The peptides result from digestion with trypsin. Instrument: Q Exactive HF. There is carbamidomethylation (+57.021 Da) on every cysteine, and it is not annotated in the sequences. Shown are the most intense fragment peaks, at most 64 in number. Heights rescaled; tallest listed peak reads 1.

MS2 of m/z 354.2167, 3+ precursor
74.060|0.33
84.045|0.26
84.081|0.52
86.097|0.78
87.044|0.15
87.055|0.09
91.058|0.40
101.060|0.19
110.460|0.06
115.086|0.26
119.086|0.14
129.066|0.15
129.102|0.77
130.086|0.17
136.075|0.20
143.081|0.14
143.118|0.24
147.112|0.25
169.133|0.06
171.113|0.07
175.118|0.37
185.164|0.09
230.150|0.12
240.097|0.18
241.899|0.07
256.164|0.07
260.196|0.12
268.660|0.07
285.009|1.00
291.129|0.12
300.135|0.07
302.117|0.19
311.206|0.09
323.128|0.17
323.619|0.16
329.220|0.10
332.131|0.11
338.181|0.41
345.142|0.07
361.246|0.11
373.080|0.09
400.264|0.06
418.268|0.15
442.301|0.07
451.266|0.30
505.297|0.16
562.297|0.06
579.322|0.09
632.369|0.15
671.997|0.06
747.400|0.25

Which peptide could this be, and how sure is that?
TKVLNSGTLK (confidence 99%)

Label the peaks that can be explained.
74.060 = y1++ | 84.081 = Imm-K-NH3 | 86.097 = Imm-L/I | 87.055 = Imm-N | 129.102 = y1-H2O | 130.086 = y1-NH3 | 147.112 = y1 | 230.150 = b2 | 260.196 = y2 | 311.206 = b3-H2O | 329.220 = b3 | 361.246 = y3 | 418.268 = y4 | 442.301 = b4 | 505.297 = y5